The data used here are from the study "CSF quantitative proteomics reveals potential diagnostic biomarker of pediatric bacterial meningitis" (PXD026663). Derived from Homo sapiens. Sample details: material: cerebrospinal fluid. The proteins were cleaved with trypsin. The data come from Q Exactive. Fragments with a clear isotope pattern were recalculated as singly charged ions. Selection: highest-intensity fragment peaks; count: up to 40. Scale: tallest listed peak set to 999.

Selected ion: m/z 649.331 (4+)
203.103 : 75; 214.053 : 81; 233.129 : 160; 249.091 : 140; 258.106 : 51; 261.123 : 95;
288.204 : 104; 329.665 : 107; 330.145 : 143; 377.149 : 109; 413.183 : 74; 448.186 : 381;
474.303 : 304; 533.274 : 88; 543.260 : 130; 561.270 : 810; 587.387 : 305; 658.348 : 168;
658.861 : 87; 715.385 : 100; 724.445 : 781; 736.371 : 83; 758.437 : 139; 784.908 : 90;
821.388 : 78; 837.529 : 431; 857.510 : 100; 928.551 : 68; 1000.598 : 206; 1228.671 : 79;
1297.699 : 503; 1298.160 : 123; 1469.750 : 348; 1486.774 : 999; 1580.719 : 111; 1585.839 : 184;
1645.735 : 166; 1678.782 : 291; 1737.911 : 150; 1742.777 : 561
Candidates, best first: {"TM(ox)QALPYSTVGNSNNYLHLSVLR": "very high"}
Chemical formula: C113H180N32O36S
Explained intensity: 71%
Backbone bonds with an ion: 15 of 22
Species: Homo sapiens
Order not shown by the fragments: T1-M2, P6-Y7, S8-T9, N12-S13, S20-V21, L22-R23
Marked peaks:
233.129  int. PY-CO
249.091  b2
261.123  int. PY
288.204  y2
377.149  b3
448.186  b4
474.303  y4
533.274  a5
543.260  b5-H2O
561.270  b5
587.387  y5
715.385  y12^2
724.445  y6
784.908  y14-NH3^2
821.388  b7
837.529  y7
1000.598  y8
1228.671  y10
1297.699  y11-H2O
1469.750  y13-NH3
1486.774  y13
1585.839  y14